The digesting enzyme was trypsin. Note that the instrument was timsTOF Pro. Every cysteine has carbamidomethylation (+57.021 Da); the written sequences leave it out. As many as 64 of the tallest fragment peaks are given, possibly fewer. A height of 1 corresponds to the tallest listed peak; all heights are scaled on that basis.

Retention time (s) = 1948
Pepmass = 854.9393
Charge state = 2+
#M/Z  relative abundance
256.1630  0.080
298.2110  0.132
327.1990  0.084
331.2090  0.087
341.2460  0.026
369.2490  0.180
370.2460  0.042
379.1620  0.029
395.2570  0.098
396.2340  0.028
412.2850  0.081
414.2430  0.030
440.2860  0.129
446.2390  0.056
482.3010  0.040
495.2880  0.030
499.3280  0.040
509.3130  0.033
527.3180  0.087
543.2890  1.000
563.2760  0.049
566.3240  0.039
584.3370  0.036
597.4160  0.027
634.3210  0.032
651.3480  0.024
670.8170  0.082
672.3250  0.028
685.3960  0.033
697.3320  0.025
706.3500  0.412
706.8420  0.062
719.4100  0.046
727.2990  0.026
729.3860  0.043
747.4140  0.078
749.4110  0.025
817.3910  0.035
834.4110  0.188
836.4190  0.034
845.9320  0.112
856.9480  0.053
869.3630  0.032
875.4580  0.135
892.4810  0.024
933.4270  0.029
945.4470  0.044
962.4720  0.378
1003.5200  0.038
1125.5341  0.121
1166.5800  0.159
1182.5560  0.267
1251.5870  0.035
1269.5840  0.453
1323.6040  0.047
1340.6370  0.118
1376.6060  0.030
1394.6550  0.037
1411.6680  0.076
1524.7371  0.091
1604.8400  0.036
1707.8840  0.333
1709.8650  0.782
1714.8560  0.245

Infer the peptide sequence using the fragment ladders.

Taking the precursor at m/z 854.9393 with its charge of 2+, we get a neutral mass of 1707.864 Da.

y series, read from the C-terminus, starting from water plus a proton (19.018):
y(n) 331.2090: +312.1912 = perhaps R + R
y(n) 446.2390: +115.0300 = D
y(n) 543.2890: +97.0500 = P
y(n) 706.3500: +163.0610 = Y
y(n) 834.4110: +128.0610 = Q
y(n) 962.4720: +128.0610 = Q
y(n) 1125.5341: +163.0621 = Y
y(n) 1182.5560: +57.0219 = G
y(n) 1269.5840: +87.0280 = S
y(n) 1340.6370: +71.0530 = A
y(n) 1411.6680: +71.0310 = A
y(n) 1524.7371: +113.0691 = L/I
Subtract the last y ion from the whole peptide (MH+): 184.13 = a mass that would fit A + L/I

We read the b series from the N-terminus, starting from a proton (1.007):
b(n) 298.2110: +297.2037 = an open gap
b(n) 369.2490: +71.0380 = A
b(n) 440.2860: +71.0370 = A
b(n) 527.3180: +87.0320 = S
b(n) 584.3370: +57.0190 = G
b(n) 747.4140: +163.0770 = Y
b(n) 875.4580: +128.0440 = Q
b(n) 1003.5200: +128.0620 = Q
b(n) 1166.5800: +163.0600 = Y

These singly charged ions give only part of the sequence: <184.13>LAASGYQQYPD<312.1912>. Mass does not tell L from I, so L stands for either.

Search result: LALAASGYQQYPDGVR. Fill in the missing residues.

Gap 184.13 -> LA (184.121)
Gap 312.1912 -> GVR (312.191)
Total: 1707.858 Da calculated, 1707.864 Da from the precursor.

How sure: very strong, 99%
Peak annotations:
331.2090  y3+
446.2390  y4+
543.2890  y5+
706.3500  y6+
834.4110  y7+
962.4720  y8+
1125.5341  y9+
563.2760  y9++
1182.5560  y10+
1269.5840  y11+
1340.6370  y12+
670.8170  y12++
1411.6680  y13+
1524.7371  y14+
298.2110  b3+
369.2490  b4+
440.2860  b5+
527.3180  b6+
584.3370  b7+
747.4140  b8+
875.4580  b9+
1003.5200  b10+
1166.5800  b11+
817.3910  y7-NH3+
945.4470  y8-NH3+
1251.5870  y11-H2O+
1323.6040  y12-NH3+
1394.6550  y13-NH3+
697.3320  y13-H2O++
509.3130  b6-H2O+
566.3240  b7-H2O+
729.3860  b8-H2O+
499.3280  a6+
719.4100  a8+
845.9320  prec-H2O++
379.1620  internal ASGY